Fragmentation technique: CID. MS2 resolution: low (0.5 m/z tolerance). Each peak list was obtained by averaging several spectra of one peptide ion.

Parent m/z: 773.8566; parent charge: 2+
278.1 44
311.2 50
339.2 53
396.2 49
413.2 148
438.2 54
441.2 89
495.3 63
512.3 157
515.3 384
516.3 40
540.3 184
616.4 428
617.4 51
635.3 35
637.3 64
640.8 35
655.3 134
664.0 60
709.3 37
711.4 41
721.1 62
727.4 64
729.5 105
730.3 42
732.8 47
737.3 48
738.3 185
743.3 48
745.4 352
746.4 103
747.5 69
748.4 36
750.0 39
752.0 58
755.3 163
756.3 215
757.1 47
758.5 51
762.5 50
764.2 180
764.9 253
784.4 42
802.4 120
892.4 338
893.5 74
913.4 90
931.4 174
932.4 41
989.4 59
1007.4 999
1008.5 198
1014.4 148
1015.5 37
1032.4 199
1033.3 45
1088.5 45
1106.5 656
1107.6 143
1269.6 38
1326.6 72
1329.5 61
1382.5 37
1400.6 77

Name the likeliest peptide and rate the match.
GYGYVDFETPEAAK
How sure: firm
Other contenders: none in contention

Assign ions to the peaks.
515.3 is y5, 616.4 is y6, 745.4 is y7, 892.4 is y8, 1007.4 is y9, 1106.5 is y10, 1269.6 is y11, 635.3 is y11++, 1326.6 is y12, 664.0 is y12++, 278.1 is b3, 441.2 is b4, 540.3 is b5, 655.3 is b6, 802.4 is b7, 931.4 is b8, 1032.4 is b9, 1329.5 is b12, 1400.6 is b13, 727.4 is y7-H2O, 989.4 is y9-H2O, 1088.5 is y10-H2O, 637.3 is b6-H2O, 784.4 is b7-H2O, 913.4 is b8-H2O, 1014.4 is b9-H2O, 413.2 is a4, 512.3 is a5, 764.9 is p-H2O++, 516.3 is y5 isotope, 617.4 is y6 isotope, 746.4 is y7 isotope, 893.5 is y8 isotope, 932.4 is b8 isotope, 1008.5 is y9 isotope, 1015.5 is b9-H2O isotope, 1033.3 is b9 isotope, 1107.6 is y10 isotope

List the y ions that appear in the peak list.
y5, y6, y7, y8, y9, y10, y11 and y12.

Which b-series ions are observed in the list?
b3, b4, b5, b6, b7, b8, b9, b12 and b13.